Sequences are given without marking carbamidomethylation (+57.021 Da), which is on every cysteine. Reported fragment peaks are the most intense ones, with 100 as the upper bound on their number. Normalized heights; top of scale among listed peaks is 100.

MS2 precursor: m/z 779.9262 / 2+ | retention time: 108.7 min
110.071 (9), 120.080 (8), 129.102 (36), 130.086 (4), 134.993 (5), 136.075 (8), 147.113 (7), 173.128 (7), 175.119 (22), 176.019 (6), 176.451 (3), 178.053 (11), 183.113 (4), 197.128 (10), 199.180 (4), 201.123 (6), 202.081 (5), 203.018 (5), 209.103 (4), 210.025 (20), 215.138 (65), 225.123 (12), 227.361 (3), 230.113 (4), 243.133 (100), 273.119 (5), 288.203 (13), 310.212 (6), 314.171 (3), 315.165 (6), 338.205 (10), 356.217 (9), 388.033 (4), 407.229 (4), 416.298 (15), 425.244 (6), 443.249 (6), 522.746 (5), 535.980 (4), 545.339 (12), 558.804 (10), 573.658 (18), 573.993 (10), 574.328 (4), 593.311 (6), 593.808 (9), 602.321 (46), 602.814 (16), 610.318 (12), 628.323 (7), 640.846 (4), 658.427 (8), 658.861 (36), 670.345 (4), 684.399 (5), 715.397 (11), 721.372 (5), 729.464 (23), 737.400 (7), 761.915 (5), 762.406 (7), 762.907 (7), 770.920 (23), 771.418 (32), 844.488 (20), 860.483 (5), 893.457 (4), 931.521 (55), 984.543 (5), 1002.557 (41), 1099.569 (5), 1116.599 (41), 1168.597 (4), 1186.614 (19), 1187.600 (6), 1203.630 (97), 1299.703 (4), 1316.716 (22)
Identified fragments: 173.128 internal-IS-CO | 175.119 y1 | 183.113 internal-IS-H2O | 201.123 internal-IS | 202.081 internal-SN | 215.138 a2 | 225.123 b2-H2O | 243.133 b2 | 273.119 internal-SNA | 288.203 y2 | 314.171 internal-ALE | 315.165 internal-ISN | 338.205 b3-H2O | 356.217 b3 | 416.298 y3 | 425.244 b4-H2O | 443.249 b4 | 545.339 y4 | 558.804 y10 2+ | 593.311 y11-H2O 2+ | 593.808 y11-NH3 2+ | 602.321 y11 2+ | 610.318 b6-H2O | 628.323 b6 | 658.427 y5 | 658.861 y12 2+ | 715.397 y13 2+ | 729.464 y6 | 770.920 parent-H2O 2+ | 771.418 parent-NH3 2+ | 844.488 y7 | 931.521 y8 | 984.543 y9-H2O | 1002.557 y9 | 1099.569 y10-NH3 | 1116.599 y10 | 1186.614 y11-NH3 | 1203.630 y11 | 1316.716 y12
Hits:
- ELISNASDALEKLR [0.99]
Chemical formula: C66H115N19O24 | Precursor mass error: +1.0 ppm | Explained intensity: 75% | Cleavages seen: 13 of 13 | Neutral mass: 1557.838 Da

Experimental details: The study's record names Homo sapiens and Mus musculus. Enzyme: trypsin. Source instrument: Q Exactive.